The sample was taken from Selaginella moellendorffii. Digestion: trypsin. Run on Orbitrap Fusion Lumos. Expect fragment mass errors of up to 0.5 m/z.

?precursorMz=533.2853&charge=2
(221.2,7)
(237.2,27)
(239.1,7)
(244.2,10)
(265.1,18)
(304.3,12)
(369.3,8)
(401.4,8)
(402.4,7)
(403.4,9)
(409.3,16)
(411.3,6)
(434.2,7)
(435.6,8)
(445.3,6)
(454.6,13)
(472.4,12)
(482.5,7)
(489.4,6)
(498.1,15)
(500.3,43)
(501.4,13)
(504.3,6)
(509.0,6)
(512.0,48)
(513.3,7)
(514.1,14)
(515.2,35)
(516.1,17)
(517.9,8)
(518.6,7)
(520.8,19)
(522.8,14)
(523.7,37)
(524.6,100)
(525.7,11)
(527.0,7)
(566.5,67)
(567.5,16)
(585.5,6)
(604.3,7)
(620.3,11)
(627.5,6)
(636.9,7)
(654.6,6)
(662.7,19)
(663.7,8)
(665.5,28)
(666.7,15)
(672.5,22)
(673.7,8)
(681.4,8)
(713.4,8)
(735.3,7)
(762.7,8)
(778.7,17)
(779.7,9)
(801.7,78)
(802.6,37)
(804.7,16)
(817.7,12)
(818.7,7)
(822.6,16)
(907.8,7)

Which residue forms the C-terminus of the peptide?
Arginine [R].

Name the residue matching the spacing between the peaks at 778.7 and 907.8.
Observed 129.1, residue mass 129.0, matched to glutamate (E).

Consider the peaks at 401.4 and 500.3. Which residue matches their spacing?
That is a gap of 98.9, so it matches valine (V) (residue mass 99.1).

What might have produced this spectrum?
ASELVYVER
Reliability: very strong, 98%

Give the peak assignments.
304.3 -> y2, 401.4 -> b4, 403.4 -> y3, 454.6 -> y7++, 482.5 -> b5-H2O, 498.1 -> y8++, 500.3 -> b5, 501.4 -> b5 isotope, 524.6 -> precursor-H2O++, 566.5 -> y4, 567.5 -> y4 isotope, 665.5 -> y5, 666.7 -> y5 isotope, 762.7 -> b7, 778.7 -> y6, 779.7 -> y6 isotope, 907.8 -> y7